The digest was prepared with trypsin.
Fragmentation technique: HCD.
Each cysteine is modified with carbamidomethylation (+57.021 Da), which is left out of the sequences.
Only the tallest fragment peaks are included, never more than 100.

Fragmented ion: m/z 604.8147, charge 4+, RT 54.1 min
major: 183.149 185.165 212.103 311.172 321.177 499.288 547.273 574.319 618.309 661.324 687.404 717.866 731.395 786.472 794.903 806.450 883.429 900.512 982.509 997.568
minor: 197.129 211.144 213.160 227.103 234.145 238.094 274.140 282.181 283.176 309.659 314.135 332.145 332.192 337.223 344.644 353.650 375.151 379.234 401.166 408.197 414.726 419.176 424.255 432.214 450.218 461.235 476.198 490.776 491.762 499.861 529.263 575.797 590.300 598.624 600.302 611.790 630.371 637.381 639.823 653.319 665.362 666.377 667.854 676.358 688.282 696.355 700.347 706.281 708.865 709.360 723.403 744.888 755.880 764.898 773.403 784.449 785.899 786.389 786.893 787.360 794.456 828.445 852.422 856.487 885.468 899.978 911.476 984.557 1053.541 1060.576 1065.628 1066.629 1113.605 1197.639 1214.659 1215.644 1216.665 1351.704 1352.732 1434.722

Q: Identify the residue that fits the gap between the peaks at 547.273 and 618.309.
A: Gap: 71.036 | Match: alanine (A) | Residue mass: 71.037

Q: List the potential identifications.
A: (carb)-GHHTETVFNRVLPGPIAPESSK
Match confidence: confident, 99%

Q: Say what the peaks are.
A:
234.145: y2+
321.177: y3+
450.218: y4+
547.273: y5+
274.140: y5++
618.309: y6+
309.659: y6++
731.395: y7+
828.445: y8+
414.726: y8++
885.468: y9+
491.762: y10++
806.450: y15++
238.094: b2+
375.151: b3+
476.198: b4+
353.650: b6++
611.790: b10++
408.197: b10+++
661.324: b11++
1434.722: b12+
717.866: b12++
794.903: b14++
899.978: b16++
432.214: y4-H2O+
529.263: y5-H2O+
688.282: b6-H2O+
344.644: b6-H2O++
708.865: b12-H2O++
709.360: b12-NH3++
785.899: b14-H2O++
786.389: b14-NH3++
183.149: int. LP-CO
185.165: int. VL-CO
211.144: int. LP
213.160: int. VL
227.103: int. PE
282.181: int. PIA
314.135: int. PES
332.145: int. TET
379.234: int. PIAP
401.166: int. PESS
786.893: b14-NH3++ 13C

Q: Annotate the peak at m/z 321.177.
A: The peak at m/z 321.177 is assigned to y3+, which represents the last 3 residues (SSK), charge 1+.